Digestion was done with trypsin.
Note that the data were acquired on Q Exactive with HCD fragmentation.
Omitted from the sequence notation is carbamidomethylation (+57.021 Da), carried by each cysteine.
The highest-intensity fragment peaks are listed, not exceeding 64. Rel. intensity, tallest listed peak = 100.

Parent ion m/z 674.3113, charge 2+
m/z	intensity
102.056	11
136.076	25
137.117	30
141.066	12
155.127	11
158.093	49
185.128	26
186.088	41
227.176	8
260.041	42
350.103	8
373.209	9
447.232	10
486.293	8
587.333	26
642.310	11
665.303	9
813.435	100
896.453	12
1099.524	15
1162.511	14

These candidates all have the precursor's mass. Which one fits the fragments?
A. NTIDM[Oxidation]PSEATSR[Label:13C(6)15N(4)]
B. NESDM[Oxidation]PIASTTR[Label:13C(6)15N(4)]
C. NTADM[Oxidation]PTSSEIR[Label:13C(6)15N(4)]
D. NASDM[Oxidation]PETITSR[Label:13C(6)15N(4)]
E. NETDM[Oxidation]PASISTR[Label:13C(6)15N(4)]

D

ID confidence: confident
Peak assignments:
imm(E) 102.056
a2+ 158.093
y1+ 185.128
b2+ 186.088
SDM[Oxidation] internal 350.103
y3+ 373.209
y4+ 486.293
y5+ 587.333
parent-CH4SO++ 642.310
parent-H2O++ 665.303
y7+ 813.435
y10+ 1162.511